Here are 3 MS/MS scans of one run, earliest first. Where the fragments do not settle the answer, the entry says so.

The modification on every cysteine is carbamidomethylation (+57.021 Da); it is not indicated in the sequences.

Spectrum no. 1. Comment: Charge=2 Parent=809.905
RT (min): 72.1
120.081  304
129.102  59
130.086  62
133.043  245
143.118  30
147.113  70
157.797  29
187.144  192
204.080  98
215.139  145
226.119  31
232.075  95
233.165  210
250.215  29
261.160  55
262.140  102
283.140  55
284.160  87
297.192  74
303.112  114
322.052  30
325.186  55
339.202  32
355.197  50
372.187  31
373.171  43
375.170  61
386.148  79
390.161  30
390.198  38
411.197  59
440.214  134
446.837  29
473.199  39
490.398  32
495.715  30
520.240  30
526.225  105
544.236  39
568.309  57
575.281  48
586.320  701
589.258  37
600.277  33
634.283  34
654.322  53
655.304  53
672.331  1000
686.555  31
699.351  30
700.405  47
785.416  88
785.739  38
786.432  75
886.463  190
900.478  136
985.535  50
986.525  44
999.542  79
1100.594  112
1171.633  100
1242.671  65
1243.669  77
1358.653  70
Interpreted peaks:
120.081  imm F
129.102  y1-H2O
130.086  y1-NH3
147.113  y1
187.144  int. TI-CO
215.139  int. TI
233.165  a2
261.160  b2
262.140  y2
283.140  int. PGQ
372.187  y3-H2O
373.171  y3-NH3
390.198  y3
411.197  int. PGQQ
520.240  b5
526.225  int. PGQQD
575.281  y5
634.283  b6
654.322  y6-H2O
655.304  y6-NH3
672.331  y6
785.416  y7
886.463  y8
985.535  y9
1358.653  y13
Peptide: FLSN[Deamidated]GNVTIPGQQDK - 95%
Elemental formula: C70H111N19O25
Order taken from the database: F1-L2, S3-G5, G11-Q12

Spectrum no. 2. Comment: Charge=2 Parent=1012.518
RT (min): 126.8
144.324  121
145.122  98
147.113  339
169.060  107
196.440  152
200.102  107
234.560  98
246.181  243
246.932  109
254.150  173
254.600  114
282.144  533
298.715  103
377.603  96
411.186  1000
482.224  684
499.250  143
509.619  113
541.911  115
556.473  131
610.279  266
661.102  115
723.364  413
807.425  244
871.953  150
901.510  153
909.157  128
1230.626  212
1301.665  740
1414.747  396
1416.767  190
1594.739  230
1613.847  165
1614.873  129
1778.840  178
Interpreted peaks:
147.113  y1
169.060  b2
200.102  int. AQ
246.181  y2
254.150  a3
282.144  b3
411.186  b4
482.224  b5
610.279  b6
723.364  b7
807.425  y15^2
871.953  y16^2
901.510  y8
1230.626  y11
1301.665  y12
1414.747  y13
1594.739  b15
1613.847  y15
1778.840  b17
Peptide: AN[Ammonia-loss]LEAQIAEAEERGELAVK - 75%; anything else - 25%

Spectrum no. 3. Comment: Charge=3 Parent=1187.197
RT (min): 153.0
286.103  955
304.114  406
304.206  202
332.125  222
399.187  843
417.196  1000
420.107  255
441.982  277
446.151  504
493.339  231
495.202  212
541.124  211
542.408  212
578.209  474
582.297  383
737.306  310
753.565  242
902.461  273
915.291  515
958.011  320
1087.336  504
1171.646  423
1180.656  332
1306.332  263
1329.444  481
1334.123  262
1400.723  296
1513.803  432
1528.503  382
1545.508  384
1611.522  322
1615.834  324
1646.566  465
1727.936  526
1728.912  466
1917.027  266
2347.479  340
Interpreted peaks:
286.103  b3-H2O
304.114  b3
399.187  b4-H2O
417.196  b4
578.209  y6
902.461  b8
1087.336  y11
1171.646  b10
1329.444  y13
1334.123  b23^2
1400.723  b12
1513.803  b13
1528.503  y15-NH3
1545.508  y15
1646.566  y16
1727.936  b15
Peptide: DSTLIMQLLRDNLTLWTSENQGDEGETGDGDN plus a sodium ion in place of a proton (+21.982 Da), site not determined - 40%; anything else - 60%

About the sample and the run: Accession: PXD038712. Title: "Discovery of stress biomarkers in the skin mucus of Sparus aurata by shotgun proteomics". Taxon: Sparus aurata. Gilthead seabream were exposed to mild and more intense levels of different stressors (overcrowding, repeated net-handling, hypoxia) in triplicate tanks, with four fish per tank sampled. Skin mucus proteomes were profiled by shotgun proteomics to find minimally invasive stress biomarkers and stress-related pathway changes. The sample: material: skin mucus; treatment: hypoxia. Proteins were digested with trypsin. Data were collected on Q Exactive.